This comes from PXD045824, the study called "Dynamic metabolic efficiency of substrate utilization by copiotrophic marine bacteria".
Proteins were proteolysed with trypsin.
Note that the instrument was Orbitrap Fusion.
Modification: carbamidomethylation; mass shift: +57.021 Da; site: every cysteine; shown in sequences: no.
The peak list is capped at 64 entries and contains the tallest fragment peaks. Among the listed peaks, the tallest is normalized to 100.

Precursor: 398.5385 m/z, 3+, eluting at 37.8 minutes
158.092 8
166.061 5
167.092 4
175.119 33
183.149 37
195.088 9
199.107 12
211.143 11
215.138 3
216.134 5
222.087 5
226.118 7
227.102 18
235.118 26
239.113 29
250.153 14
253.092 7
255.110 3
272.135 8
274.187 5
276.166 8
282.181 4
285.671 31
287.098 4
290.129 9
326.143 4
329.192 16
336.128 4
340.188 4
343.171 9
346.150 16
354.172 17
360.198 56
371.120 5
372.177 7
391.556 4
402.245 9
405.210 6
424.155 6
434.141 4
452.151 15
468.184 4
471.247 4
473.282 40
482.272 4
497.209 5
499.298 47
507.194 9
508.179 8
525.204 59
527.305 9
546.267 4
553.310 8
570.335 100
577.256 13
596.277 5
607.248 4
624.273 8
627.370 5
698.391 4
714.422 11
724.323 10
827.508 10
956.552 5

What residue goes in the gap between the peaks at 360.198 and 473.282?
A difference of 113.084 is observed; it matches leucine or isoleucine (L/I), residue mass 113.084.

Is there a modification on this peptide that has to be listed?
No, nothing to report.

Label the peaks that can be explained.
y1: 175.119
y3: 360.198
y4: 473.282
y5: 570.335
y5^2: 285.671
b2: 239.113
b4: 468.184
b5: 525.204
b6: 624.273
y1-NH3: 158.092
y2-NH3: 272.135
y3-NH3: 343.171
y5-NH3: 553.310
b3-H2O: 336.128
b5-H2O: 507.194
b5-NH3: 508.179
b6-NH3: 607.248
a3: 326.143
a5: 497.209
a6: 596.277
int. PI-CO: 183.149
int. PI: 211.143
int. HD: 253.092
int. PIA: 282.181
int. DNG: 287.098
int. HDNG: 424.155

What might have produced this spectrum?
{"THDNGVPIANR": "confident, 99%"}
Probable second peptide in the scan: HPELSKPQVR (3+, m/z 397.56): b2 235.118, y2 274.187, y3 402.245, y4 499.298, y6 714.422, y7 827.508, y8 956.552